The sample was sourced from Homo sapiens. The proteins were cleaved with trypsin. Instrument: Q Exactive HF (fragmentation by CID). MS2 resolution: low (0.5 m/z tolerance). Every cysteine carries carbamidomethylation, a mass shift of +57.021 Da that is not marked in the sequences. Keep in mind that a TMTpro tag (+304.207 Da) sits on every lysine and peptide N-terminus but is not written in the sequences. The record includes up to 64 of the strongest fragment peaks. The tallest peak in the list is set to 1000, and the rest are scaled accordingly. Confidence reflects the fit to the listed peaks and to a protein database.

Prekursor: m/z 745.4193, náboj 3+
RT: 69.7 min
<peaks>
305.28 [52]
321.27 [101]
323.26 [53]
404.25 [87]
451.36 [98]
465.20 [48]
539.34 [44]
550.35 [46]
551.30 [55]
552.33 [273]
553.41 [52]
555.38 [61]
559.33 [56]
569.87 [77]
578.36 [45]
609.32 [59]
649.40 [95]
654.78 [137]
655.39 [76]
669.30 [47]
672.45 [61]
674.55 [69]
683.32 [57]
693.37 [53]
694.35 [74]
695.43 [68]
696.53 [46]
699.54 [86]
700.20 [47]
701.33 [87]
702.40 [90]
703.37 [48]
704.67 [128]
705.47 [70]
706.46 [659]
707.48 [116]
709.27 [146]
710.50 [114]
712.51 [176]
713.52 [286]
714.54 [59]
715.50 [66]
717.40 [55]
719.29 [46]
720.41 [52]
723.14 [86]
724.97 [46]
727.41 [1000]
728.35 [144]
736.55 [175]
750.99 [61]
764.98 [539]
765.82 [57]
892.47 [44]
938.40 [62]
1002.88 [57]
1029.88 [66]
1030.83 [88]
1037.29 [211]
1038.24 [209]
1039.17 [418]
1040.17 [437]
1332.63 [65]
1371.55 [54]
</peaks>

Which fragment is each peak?
451.36: y1, 552.33: y2, 609.32: y3, 305.28: y3++, 706.46: y4, 569.87: y5++, 404.25: y6+++, 713.52: y8++, 465.20: b1, 578.36: b2, 649.40: b3, 938.40: b5, 764.98: b8++, 892.47: b11++, 704.67: y8-H2O++, 550.35: a2, 553.41: y2 isotope, 707.48: y4 isotope

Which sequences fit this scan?
* CLACESAKPGTK, probability 99%